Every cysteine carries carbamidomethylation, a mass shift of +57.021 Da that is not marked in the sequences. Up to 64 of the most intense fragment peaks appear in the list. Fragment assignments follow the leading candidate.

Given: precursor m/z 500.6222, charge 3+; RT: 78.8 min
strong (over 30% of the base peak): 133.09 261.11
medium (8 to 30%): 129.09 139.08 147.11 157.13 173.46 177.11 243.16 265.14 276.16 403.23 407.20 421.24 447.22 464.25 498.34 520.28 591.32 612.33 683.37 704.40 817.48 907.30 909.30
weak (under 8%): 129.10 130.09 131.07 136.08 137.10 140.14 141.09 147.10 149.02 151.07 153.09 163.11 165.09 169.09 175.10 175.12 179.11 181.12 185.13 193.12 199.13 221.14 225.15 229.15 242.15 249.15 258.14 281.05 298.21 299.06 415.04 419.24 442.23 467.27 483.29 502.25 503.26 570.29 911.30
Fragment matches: 147.11 is y1 +K; 276.16 is y2 +E; 407.20 is y3 +M; 520.28 is y4 +I; 591.32 is y5 +A; 704.40 is y6 +L; 817.48 is y7 +I; 185.13 is b2 +IA; 242.15 is b3 +G; 483.29 is b5 +LQ; 612.33 is b6 +E; 683.37 is b7 +A; 129.10 is y1-H2O; 130.09 is y1-NH3; 258.14 is y2-H2O; 157.13 is a2; 298.21 is AIL internal; 442.23 is LQEA internal
Suggested sequence: IAGLQEAILAIMEK (firm)
Mods: none
Monoisotopic mass: 1498.8429 Da
Bond coverage: 11 of 13
Order not fixed by the main ion series: I1-A2, L4-Q5

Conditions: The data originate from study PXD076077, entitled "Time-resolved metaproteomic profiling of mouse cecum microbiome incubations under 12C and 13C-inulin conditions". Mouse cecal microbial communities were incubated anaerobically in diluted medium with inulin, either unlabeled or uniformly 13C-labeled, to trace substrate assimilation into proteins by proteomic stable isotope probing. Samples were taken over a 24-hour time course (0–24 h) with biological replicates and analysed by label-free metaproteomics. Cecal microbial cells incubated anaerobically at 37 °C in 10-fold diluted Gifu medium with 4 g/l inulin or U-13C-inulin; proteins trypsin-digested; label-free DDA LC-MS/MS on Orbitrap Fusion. Digestion: trypsin. Fragmentation by HCD; spectra measured on Orbitrap Fusion.